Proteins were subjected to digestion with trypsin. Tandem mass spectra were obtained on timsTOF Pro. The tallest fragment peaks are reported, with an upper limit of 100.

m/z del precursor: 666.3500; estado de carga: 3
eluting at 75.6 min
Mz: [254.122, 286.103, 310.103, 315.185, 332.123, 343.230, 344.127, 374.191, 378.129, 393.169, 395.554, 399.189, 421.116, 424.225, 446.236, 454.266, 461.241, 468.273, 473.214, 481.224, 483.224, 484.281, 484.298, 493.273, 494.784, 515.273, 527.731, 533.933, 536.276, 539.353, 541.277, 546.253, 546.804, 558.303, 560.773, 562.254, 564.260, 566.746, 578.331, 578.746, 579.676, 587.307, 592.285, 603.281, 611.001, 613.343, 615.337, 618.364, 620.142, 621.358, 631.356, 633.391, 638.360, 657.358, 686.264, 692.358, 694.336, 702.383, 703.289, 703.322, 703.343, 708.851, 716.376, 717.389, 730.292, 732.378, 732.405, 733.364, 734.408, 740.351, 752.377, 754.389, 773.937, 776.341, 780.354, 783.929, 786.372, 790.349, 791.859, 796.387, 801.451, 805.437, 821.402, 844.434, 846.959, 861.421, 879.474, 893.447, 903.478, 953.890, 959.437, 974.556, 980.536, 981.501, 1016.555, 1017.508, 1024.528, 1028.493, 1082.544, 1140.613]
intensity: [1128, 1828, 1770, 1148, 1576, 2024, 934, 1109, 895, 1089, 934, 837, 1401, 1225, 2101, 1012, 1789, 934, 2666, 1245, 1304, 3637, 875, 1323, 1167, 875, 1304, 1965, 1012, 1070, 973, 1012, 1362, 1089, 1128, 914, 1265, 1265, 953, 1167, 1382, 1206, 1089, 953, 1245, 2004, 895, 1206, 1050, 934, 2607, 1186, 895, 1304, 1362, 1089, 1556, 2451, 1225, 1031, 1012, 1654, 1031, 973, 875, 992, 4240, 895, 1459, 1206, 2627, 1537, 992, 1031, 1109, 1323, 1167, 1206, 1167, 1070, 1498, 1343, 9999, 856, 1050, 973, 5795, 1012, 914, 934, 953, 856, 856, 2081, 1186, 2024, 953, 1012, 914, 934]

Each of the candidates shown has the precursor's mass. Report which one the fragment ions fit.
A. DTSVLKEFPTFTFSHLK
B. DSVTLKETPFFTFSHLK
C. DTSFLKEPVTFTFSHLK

The answer is C.

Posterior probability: 99%
Fragment assignments: 821.402 [b7] | 879.474 [y7] | 732.405 [y6] | 484.281 [y4] | 473.214 [internal TFSH] | 631.356 [y5] | 1017.508 [b9] | 613.343 [y5-H2O] | 286.103 [b3-H2O] | 483.224 [internal FTFS] | 564.260 [b5] | 692.358 [b6] | 454.266 [internal KEPV] | 546.253 [b5-H2O] | 773.937 [y13^2] | 717.389 [y12^2] | 980.536 [y8]